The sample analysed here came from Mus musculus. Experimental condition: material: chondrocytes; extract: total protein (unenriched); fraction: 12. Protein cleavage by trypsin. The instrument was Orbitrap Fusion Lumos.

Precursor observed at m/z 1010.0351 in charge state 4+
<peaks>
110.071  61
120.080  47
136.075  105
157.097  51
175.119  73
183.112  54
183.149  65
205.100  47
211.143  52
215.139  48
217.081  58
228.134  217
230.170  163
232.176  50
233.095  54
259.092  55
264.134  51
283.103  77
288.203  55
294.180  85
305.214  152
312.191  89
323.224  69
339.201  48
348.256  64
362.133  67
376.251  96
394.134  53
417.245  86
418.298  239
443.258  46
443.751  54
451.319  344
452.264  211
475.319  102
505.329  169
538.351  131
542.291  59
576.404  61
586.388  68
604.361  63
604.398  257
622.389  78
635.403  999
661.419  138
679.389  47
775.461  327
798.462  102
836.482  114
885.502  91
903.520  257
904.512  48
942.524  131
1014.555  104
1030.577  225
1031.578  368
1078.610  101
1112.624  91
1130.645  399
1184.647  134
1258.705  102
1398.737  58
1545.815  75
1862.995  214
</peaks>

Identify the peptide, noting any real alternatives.
[TMTpro]-LSVGNQQVQVGVVQYSEEPITMFSLNSYPSK[TMTpro] [confident]

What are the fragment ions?
y3 at 635.403; b8 at 1130.645; b7 at 1031.578; y1 at 451.319; b5 at 775.461; b3 at 604.398; b6 at 903.520; b1 at 418.298; internal QV at 228.134; b2 at 505.329; tag ion at 305.214; b4 at 661.419; y2 at 538.351; Imm-Y at 136.075; b7-NH3 at 1014.555; y4 at 798.462; b9 at 1258.705; y7 at 1112.624; y5 at 885.502; internal PIT at 312.191; internal PIT-H2O at 294.180; b3-H2O at 586.388; internal PI-CO at 183.149; a3 at 576.404; internal SE at 217.081; internal EE at 259.092; internal TM at 233.095; internal PI at 211.143; internal VG at 157.097; internal IT at 215.139; internal TM-CO at 205.100; Imm-F at 120.080; y5++ at 443.258

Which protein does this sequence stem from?
Collagen alpha-3(VI) chain (Col6a3, E9PWQ3), residues 271 to 301.

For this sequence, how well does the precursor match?
The calculated value is m/z 1010.0351, and the resulting error is 0.0 ppm.